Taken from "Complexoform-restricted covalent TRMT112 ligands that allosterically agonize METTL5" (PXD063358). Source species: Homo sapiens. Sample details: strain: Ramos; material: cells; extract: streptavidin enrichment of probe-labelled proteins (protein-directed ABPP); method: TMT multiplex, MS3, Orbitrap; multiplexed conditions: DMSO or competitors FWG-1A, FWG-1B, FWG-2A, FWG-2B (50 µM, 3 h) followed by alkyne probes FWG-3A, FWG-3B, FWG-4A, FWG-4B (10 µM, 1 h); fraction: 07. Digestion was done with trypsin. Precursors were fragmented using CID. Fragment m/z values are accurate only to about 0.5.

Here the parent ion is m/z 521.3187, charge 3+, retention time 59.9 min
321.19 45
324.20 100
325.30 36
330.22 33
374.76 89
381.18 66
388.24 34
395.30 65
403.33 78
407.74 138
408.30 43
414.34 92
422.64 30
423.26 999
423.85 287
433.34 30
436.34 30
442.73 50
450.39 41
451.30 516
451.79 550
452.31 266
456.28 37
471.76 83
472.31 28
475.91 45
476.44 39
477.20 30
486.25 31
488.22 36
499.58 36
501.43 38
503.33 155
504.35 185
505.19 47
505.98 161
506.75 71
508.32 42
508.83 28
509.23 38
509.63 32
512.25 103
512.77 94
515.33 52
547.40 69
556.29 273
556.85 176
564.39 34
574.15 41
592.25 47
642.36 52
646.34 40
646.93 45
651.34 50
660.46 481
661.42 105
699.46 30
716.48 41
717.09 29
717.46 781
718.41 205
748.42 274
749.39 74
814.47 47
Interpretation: (tmtpro)-ELLGPPEAK(tmtpro)
Estimated probability: 0.99
PTMs: a TMTpro tag on the N-terminus and a TMTpro tag on K9
Molecular formula: C59[13C]14H122N12[15N]4O20
Error: -1.9 ppm
Bonds covered: 6 of 8
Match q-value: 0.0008
Protein match: Kinesin-like protein KIF22 (KIF22, Q14807)
Position in protein: 392-400
Organism: Homo sapiens
Neutral mass: 1560.934 Da
Residues whose order the peaks leave open: E1-L2, E7-A8
Assignments:
* 451.30 = y1
* 651.34 = y3
* 748.42 = y4
* 374.76 = y4^2
* 423.26 = y5^2
* 451.79 = y6^2
* 508.32 = y7^2
* 547.40 = b2
* 660.46 = b3
* 717.46 = b4
* 814.47 = b5
* 407.74 = b5^2
* 556.29 = b8^2
* 433.34 = y1-H2O
* 504.35 = y2-H2O
* 414.34 = y5-H2O^2
* 505.19 = y2-H2O M+1
* 661.42 = b3 M+1
* 718.41 = b4 M+1
* 749.39 = y4 M+1